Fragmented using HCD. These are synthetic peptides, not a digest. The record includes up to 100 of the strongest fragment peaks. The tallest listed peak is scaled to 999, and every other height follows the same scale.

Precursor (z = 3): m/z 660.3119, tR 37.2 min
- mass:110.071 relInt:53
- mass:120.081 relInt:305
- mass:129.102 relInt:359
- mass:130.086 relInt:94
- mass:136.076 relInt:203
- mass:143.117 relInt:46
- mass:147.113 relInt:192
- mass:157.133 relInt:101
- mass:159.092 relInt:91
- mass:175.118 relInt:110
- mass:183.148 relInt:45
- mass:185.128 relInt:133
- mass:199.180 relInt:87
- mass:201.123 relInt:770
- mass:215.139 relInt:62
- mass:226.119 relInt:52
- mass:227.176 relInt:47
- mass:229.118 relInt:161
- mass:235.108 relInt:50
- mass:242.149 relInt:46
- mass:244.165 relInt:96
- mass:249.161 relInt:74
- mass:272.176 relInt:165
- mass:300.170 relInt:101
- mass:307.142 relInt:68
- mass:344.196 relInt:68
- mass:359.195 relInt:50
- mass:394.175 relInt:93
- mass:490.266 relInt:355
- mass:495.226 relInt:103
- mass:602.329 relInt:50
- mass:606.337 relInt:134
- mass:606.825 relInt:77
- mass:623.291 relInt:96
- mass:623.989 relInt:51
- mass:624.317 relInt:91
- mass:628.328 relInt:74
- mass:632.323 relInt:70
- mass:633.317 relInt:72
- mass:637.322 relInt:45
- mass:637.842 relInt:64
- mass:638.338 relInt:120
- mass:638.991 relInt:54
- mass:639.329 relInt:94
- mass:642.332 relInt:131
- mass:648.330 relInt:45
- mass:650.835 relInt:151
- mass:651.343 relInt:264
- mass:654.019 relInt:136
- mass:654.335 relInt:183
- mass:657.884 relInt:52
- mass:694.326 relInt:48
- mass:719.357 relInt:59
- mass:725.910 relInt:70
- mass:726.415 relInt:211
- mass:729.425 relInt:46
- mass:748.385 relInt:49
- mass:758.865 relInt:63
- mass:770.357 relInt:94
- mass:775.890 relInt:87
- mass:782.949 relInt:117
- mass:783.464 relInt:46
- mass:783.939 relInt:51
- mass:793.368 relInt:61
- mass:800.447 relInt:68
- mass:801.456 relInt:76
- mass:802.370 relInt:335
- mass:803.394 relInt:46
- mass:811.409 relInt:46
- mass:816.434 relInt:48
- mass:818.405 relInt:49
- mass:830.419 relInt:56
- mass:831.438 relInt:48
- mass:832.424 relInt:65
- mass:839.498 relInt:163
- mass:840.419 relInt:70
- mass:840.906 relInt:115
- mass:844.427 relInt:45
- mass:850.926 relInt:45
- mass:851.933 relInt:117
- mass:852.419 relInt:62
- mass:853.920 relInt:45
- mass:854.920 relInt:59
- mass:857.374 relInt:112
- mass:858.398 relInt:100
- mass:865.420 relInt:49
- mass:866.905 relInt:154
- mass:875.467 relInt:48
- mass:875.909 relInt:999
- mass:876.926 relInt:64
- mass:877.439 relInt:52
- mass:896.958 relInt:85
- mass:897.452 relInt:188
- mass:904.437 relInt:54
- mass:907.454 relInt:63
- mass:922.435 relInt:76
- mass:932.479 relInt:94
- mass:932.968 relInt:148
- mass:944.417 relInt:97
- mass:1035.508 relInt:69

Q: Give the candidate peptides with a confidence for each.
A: DIFSERSSLSSFQTSC[Carbamidomethyl]K
Confidence in the match: very strong

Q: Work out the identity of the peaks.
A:
120.08 Imm-F
129.10 y1-18
130.09 y1-17
147.11 y1
201.12 a2
229.12 b2
307.14 y2
394.18 y3
495.23 y4
623.29 y5
694.33 y12(2+)
758.87 y13(2+)
770.36 y6
793.37 b14(2+)
802.37 y14(2+)
857.37 y7
866.91 y15-18(2+)
875.91 y15(2+)
922.44 b8
944.42 y8
1035.51 b9

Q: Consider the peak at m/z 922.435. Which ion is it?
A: Ion b8 is the peak at m/z 922.435: the first 8 residues (DIFSERSS), charge 1+.

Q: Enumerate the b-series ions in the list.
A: b2, b8, b9 and b14.

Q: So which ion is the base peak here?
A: m/z 875.909 is y15(2+): the last 15 residues (FSERSSLSSFQTSCK), charge 2+.

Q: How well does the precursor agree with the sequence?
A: A theoretical m/z of 660.3107 puts the error at +1.9 ppm.